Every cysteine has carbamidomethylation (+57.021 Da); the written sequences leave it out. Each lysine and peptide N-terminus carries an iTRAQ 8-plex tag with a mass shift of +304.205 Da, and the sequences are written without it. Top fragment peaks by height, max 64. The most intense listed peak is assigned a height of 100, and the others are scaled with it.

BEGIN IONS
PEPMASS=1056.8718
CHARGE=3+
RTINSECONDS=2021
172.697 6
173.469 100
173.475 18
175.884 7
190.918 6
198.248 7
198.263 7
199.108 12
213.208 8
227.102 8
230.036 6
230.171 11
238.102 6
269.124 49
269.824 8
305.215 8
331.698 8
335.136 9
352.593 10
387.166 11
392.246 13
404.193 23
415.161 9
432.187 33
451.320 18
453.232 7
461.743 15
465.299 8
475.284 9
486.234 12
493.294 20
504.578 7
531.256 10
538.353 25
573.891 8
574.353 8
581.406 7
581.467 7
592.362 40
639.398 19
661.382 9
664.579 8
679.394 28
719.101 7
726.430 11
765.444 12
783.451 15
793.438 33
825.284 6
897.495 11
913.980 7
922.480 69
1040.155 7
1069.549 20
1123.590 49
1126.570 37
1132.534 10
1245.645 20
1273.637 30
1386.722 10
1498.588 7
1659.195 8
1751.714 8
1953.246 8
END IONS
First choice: STVSNEFGFIPGNYVEPENGSTSK [confident, 99%]
Calculated mass: 3167.5872 Da; Error: +2.0 ppm; Explained intensity: 62%; Cleavages seen: 17 of 23; Protein match: Actin cytoskeleton-regulatory complex protein SLA1 (SLA1, P32790); Taxon: Saccharomyces cerevisiae
Peak assignments: y1 451.32, y2 538.35, y3 639.40, y4 726.43, y5 783.45, y6 897.50, y8 1123.59, b1 392.25, b2 493.29, b3 592.36, b4 679.39, b5 793.44, b6 922.48, b7 1069.55, b8 1126.57, b9 1273.64, b10 1386.72, y5-18 765.44, b2-18 475.28, b3-18 574.35, b4-18 661.38, a2 465.30, a9 1245.65, internal EP-28 199.11, internal EP 227.10, internal PGN 269.12, internal GNY 335.14, internal PGNY 432.19, internal PGNYV 531.26, cleaved tag 305.22

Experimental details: The sample under study is from Saccharomyces cerevisiae. The study presents a quality control platform for isobaric-tag (TMTpro) quantification built on a Triple Knock-Out yeast digest standard, in which knockout channels reveal ratio compression from ion interference. Labelled standard digests are acquired with different acquisition methods to compare interference and instrument performance. Protein digestion was performed with trypsin. Precursors were fragmented using HCD.